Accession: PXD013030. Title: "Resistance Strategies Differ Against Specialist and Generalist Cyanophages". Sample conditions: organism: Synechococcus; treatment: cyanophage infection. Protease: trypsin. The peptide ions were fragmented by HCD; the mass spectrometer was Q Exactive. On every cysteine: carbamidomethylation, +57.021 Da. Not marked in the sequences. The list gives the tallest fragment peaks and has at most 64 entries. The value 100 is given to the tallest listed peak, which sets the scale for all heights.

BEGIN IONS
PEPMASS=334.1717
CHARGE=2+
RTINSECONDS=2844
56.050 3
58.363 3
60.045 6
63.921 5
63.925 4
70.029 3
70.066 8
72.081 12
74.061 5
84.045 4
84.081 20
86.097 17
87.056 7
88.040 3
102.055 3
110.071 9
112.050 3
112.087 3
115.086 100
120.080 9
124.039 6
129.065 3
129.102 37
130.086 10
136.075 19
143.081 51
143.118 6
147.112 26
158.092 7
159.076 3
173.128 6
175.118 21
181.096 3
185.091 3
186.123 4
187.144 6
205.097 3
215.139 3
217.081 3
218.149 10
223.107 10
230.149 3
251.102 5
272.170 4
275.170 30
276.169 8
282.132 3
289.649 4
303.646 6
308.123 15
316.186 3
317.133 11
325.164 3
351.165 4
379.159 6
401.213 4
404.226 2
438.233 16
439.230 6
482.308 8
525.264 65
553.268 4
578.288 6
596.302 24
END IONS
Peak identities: S immonium at 60.045 | K-NH3 immonium at 84.081 | a2 at 115.086 | internal GA at 129.065 | y1-H2O at 129.102 | y1-NH3 at 130.086 | Y immonium at 136.075 | b2 at 143.081 | y1 at 147.112 | internal AS at 159.076 | y2 at 218.149 | internal SY-CO at 223.107 | internal SY at 251.102 | y3 at 275.170 | y6-H2O++ at 289.649 | internal SYG at 308.123 | precursor-H2O++ at 325.164 | internal ASYG at 379.159 | y4 at 438.233 | y5 at 525.264 | y6-H2O at 578.288 | y6 at 596.302
Candidates, best first:
1. AASYGAK	90%
Formula: C29H46N8O10
Monoisotopic mass: 666.3337 Da
Error: -7.2 ppm
Share of listed intensity explained: 66%
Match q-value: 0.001
Neutral mass: 666.329 Da
Order taken from the database: none